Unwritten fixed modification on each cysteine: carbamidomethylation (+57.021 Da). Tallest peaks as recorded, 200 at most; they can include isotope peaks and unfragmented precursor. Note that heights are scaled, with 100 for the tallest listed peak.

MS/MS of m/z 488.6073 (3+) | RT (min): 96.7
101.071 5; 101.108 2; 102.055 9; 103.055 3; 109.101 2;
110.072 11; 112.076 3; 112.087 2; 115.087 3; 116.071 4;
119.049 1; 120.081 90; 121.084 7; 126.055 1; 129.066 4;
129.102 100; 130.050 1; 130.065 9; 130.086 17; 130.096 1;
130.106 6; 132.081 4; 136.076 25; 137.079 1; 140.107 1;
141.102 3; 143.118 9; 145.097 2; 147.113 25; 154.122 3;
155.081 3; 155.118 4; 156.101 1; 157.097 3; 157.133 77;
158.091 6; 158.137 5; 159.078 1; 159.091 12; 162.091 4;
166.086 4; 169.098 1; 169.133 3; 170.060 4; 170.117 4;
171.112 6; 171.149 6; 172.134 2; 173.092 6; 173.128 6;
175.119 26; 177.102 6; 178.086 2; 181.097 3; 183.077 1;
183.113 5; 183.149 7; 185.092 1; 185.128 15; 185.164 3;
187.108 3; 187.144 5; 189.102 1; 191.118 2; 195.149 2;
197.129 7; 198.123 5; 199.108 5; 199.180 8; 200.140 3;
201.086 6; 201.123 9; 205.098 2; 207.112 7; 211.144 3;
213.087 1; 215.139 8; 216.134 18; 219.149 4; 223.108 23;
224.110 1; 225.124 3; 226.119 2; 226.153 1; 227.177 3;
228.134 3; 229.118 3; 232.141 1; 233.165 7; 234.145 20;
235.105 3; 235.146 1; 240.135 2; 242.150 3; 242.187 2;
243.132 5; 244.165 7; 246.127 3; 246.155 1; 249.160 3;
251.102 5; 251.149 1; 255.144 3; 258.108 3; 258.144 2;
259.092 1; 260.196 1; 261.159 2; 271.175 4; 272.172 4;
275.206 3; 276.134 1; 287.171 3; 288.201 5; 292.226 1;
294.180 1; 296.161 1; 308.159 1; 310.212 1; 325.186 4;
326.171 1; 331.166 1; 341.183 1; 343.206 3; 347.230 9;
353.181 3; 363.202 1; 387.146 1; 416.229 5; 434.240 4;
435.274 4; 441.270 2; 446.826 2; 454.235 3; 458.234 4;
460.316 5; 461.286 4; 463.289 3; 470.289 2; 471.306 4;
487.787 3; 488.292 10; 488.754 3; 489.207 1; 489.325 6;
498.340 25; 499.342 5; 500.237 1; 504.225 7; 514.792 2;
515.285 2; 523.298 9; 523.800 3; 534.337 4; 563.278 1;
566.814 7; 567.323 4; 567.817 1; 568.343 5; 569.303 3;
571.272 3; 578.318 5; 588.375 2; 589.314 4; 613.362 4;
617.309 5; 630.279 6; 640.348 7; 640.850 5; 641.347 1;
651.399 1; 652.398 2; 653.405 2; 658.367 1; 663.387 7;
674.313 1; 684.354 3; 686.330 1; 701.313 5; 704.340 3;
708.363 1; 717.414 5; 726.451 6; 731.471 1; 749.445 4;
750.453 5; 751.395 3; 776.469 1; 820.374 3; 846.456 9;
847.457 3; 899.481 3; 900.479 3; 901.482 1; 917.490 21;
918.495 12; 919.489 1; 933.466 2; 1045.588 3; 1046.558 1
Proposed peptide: ALFSKAEEQLLSK (99%)
PTMs: none; Molecular formula: C66H110N16O21; Calculated mass: 1462.8031 Da; Matched intensity: 45%
Ion assignments: 101.071 -> imm Q | 101.108 -> imm K | 102.055 -> imm E | 120.081 -> imm F | 121.084 -> imm F iso1 | 129.102 -> y1-18 | 130.086 -> y1-17 | 147.113 -> y1 | 157.133 -> a2 | 158.137 -> a2 iso1 | 185.128 -> b2 | 216.134 -> y2-18 | 234.145 -> y2 | 235.146 -> y2 iso1 | 287.171 -> SKA internal | 347.230 -> y3 | 363.202 -> FSK internal | 434.240 -> FSKA internal | 460.316 -> y4 | 500.237 -> EEQL internal | 523.298 -> y9^2 | 523.800 -> y9^2 iso1 | 566.814 -> y10^2 | 588.375 -> y5 | 640.348 -> y11^2 | 640.850 -> y11^2 iso1 | 641.347 -> y11^2 iso2 | 717.414 -> y6 | 846.456 -> y7 | 847.457 -> y7 iso1 | 899.481 -> y8-18 | 900.479 -> y8-18 iso1 | 901.482 -> y8-18 iso2 | 917.490 -> y8 | 918.495 -> y8 iso1 | 1045.588 -> y9

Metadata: The sample was obtained from Homo sapiens. Sample conditions: material: peripheral blood mononuclear cells; treatment: inflammatory stimulation; extract: nuclear proteins; method: Q Exactive LC-MS/MS. Digestion of the proteins employed trypsin. MS/MS fragmentation: HCD.